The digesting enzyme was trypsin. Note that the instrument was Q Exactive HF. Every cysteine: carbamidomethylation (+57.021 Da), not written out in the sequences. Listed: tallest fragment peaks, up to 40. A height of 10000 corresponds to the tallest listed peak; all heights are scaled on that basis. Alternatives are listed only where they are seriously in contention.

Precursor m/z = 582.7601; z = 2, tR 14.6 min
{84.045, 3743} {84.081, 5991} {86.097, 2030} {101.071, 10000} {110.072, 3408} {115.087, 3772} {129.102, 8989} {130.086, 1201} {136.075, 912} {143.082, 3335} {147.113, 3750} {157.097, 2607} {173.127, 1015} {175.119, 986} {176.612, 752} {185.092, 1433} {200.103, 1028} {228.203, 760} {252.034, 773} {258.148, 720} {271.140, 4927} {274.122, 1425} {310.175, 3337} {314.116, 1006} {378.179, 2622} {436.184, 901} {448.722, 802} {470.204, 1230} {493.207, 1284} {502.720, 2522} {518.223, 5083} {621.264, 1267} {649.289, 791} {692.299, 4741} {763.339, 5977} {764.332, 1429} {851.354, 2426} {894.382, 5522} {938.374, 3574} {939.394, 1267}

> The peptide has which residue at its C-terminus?
Lysine, symbol K.

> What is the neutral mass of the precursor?
The calculation (m/z − 1.00728) × 2 returns 1163.506 Da.

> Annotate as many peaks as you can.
{"147.11": "y1 +K", "378.18": "y3 +CA", "493.21": "y4 +D", "621.26": "y5 +Q", "692.30": "y6 +A", "763.34": "y7 +A", "894.38": "y8 +M", "143.08": "b2 +AA", "271.14": "b3 +Q", "129.10": "y1-H2O", "130.09": "y1-NH3", "502.72": "y9-H2O²⁺", "115.09": "a2", "274.12": "int. MAA", "84.05": "imm Q-NH3", "84.08": "imm K-NH3", "101.07": "imm Q"}

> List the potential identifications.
{"AAQMAAQDCAK": "very strong"}